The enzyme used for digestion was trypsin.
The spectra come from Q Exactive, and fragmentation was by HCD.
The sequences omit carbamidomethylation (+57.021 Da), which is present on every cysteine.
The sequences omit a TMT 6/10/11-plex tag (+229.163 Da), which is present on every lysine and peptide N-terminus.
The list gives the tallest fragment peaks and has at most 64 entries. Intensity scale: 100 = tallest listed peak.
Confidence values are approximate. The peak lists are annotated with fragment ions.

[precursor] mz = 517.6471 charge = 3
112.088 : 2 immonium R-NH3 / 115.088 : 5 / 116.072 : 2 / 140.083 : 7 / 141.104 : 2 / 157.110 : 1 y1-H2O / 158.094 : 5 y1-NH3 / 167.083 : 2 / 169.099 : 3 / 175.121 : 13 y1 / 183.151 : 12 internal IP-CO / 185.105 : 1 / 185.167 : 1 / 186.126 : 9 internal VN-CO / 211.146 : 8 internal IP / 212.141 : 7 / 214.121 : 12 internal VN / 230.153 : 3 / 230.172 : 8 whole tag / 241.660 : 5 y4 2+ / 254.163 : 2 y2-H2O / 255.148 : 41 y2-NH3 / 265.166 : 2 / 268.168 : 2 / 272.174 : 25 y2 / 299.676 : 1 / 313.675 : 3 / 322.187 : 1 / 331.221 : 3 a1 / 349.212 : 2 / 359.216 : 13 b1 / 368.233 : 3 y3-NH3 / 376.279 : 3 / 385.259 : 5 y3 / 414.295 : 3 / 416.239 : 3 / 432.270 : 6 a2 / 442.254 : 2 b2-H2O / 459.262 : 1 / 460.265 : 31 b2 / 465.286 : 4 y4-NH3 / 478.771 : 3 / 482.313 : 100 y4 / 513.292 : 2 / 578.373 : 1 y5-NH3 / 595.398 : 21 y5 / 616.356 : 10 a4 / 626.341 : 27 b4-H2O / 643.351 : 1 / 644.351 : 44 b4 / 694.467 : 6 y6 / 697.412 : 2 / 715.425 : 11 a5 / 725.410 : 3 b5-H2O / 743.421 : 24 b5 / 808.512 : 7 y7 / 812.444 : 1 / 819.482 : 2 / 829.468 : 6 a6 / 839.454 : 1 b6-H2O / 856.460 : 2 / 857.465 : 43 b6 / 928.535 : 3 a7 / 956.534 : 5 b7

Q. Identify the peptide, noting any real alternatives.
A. ETPSVNVIPLPR (very high, 99%)

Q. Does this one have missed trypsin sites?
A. Missed sites: 0.

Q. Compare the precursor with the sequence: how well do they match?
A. The calculated m/z comes out at 517.6416, for an error of +10.6 ppm.